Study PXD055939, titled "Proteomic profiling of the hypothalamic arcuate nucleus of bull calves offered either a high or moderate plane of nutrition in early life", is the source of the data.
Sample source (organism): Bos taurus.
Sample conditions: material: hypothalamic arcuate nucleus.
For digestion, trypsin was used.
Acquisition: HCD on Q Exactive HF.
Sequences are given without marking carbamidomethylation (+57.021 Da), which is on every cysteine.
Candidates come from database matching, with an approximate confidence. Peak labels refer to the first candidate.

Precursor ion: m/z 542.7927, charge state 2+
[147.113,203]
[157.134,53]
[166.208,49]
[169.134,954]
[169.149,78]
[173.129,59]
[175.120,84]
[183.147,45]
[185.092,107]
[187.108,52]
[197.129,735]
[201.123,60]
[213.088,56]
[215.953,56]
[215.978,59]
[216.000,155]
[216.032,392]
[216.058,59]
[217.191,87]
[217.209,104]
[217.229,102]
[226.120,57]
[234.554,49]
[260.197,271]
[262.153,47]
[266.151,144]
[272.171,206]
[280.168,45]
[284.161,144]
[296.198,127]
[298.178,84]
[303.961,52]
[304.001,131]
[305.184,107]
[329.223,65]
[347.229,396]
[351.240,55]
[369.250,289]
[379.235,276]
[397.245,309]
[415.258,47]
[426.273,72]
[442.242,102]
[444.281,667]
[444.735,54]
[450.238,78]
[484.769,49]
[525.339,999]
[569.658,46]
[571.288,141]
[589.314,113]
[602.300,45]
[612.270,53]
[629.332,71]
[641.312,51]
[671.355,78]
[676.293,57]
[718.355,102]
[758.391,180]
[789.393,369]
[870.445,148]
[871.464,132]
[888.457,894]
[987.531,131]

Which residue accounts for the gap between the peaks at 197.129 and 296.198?
The match is valine (V): gap 99.069, residue mass 99.068.

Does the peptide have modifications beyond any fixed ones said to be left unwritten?
Modifications to report: none.

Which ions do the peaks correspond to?
147.113 y1, 305.184 y3, 442.242 y4, 589.314 y5, 718.355 y6, 789.393 y7, 888.457 y8, 444.735 y8²⁺, 987.531 y9, 197.129 b2, 296.198 b3, 870.445 y8-H2O, 169.134 a2

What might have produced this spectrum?
PVVAEFHGTK
Reliability: 0.99

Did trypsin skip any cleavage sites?
The peptide contains none.

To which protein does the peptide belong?
Serotransferrin (TF, Q29443), residues 97 to 106.

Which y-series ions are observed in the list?
y1, y3, y4, y5, y6, y7, y8 and y9.

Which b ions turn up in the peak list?
b2 and b3.